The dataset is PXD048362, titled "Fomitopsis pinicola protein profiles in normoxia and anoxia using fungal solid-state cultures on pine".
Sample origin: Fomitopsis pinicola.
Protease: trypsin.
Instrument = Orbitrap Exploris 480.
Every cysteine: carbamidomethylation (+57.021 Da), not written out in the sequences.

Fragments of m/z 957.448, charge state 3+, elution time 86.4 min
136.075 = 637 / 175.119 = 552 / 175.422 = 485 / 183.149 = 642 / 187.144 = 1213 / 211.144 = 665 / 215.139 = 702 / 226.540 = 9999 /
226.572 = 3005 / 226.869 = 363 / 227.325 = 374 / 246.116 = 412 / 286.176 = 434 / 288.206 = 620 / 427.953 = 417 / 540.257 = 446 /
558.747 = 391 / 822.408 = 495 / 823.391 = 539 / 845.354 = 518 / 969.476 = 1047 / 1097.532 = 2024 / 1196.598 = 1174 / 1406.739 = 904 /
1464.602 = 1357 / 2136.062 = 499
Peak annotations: 136.075 = immonium Y, 175.119 = y1, 187.144 = a2, 215.139 = b2, 286.176 = b3, 288.206 = y2, 540.257 = y8-H2O(2+), 822.408 = y6, 969.476 = y7, 1097.532 = y8, 1196.598 = y9, 1406.739 = y11, 1464.602 = b13
Candidates, best first:
1) TLAYYHADGNDQDPLVQFEFEEIR, 0.90
Monoisotopic mass: 2869.3195 Da | Bonds covered: 9 of 23 | Protein: Major facilitator superfamily (MFS) profile domain-containing protein (FOMPIDRAFT_1129566, S8F5F9) | Residues: 235-258 | Measured neutral mass: 2869.322 Da | Order not fixed by the main ion series: T1-L2, Y4-D13, P14-L15, E19-E22